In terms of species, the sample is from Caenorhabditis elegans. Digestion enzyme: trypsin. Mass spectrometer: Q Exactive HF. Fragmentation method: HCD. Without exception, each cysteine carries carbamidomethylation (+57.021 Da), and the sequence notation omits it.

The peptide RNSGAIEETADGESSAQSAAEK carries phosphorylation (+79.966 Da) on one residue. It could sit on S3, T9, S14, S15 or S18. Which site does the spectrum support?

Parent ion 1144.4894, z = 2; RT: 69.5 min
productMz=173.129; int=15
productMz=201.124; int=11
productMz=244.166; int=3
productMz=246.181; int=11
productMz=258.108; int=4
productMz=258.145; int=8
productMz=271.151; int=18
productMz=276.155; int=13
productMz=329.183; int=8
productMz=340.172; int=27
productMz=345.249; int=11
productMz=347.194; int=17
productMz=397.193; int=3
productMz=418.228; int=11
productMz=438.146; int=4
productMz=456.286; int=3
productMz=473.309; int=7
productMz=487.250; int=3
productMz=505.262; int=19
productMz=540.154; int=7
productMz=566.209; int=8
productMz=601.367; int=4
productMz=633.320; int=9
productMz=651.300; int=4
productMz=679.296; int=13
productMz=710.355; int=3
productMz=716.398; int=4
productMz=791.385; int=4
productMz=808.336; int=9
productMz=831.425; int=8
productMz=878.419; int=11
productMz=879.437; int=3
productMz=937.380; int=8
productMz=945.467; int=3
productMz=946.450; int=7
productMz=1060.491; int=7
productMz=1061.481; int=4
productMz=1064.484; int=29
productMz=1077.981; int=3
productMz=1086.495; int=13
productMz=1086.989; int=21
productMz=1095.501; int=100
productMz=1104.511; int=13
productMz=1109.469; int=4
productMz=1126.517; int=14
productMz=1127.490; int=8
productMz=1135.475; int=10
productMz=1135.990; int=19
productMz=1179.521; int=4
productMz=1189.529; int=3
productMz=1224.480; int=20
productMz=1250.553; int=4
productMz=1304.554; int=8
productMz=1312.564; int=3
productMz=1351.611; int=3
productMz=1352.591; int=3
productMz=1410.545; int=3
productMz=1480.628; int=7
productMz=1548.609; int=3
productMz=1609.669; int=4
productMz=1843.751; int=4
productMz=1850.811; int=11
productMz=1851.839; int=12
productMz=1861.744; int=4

The answer is S3, corresponding to RNS[Phospho]GAIEETADGESSAQSAAEK. Placement on S3 fits b6 at 679.296, b7 at 808.336 and y19 at 1850.811; placement on T9 does not. The assignment to S3 agrees with b6 at 679.296, y11 at 1064.484 and b11 at 1224.480, while the assignment to S14 does not. The modification must be on S3, not on S15, to fit b6 at 679.296, y11 at 1064.484 and b11 at 1224.480.

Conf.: very strong
Assignments:
258.15 y2-H2O
271.15 b2
276.16 y2
329.18 y3-H2O
340.17 b3-H3PO4
347.19 y3
397.19 b4-H3PO4
418.23 y4
438.15 b3
487.25 y5-H2O
505.26 y5
566.21 b5
633.32 y6
651.30 a6
679.30 b6
710.36 b7-H3PO4
791.39 y8
808.34 b7
878.42 y9
937.38 b8
1064.48 y11
1095.50 prec-H3PO4^2+
1109.47 b10
1126.52 b11-H3PO4
1135.48 prec-H2O^2+
1135.99 prec-NH3^2+
1179.52 y12
1224.48 b11
1250.55 y13
1312.56 b13-H3PO4
1351.61 y14
1410.55 b13
1480.63 y15
1609.67 y16
1850.81 y19